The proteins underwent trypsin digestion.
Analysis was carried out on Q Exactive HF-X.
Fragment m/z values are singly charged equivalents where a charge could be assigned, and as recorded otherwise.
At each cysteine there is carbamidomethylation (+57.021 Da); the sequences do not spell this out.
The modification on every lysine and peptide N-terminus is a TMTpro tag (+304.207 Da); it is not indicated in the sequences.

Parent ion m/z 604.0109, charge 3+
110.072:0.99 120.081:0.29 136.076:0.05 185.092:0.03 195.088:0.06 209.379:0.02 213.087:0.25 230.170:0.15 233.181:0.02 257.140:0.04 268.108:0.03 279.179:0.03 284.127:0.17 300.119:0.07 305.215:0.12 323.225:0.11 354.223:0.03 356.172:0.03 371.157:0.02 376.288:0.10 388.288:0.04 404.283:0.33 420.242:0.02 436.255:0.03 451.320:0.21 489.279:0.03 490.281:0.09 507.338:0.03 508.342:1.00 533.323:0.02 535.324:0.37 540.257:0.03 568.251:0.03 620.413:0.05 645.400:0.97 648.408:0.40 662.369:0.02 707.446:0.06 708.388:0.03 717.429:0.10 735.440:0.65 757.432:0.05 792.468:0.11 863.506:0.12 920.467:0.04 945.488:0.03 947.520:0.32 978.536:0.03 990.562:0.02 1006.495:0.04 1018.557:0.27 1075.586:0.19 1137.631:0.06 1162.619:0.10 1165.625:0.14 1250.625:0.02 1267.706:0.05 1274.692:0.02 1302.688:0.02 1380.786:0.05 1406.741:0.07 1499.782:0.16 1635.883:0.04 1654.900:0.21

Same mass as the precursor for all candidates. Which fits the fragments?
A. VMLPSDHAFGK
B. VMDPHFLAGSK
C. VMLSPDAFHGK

Answer: C

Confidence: 0.99
Fragment annotation:
- 451.320: y(1)
- 508.342: y(2)
- 645.400: y(3)
- 792.468: y(4)
- 863.506: y(5)
- 978.536: y(6)
- 1075.586: y(7)
- 1162.619: y(8)
- 1406.741: y(10)
- 404.283: b(1)
- 535.324: b(2)
- 648.408: b(3)
- 735.440: b(4)
- 947.520: b(6)
- 1018.557: b(7)
- 1165.625: b(8)
- 1302.688: b(9)
- 717.429: b(4)-H2O
- 376.288: a(1)
- 620.413: a(3)
- 707.446: a(4)
- 990.562: a(7)
- 1137.631: a(8)
- 1274.692: a(9)
- 185.092: int. SP
- 195.088: int. HG
- 213.087: int. PD
- 284.127: int. PDA
- 300.119: int. SPD
- 356.172: int. AFH
- 371.157: int. SPDA
- 568.251: int. PDAFH
- 110.072: imm H
- 120.081: imm F
- 305.215: tag ion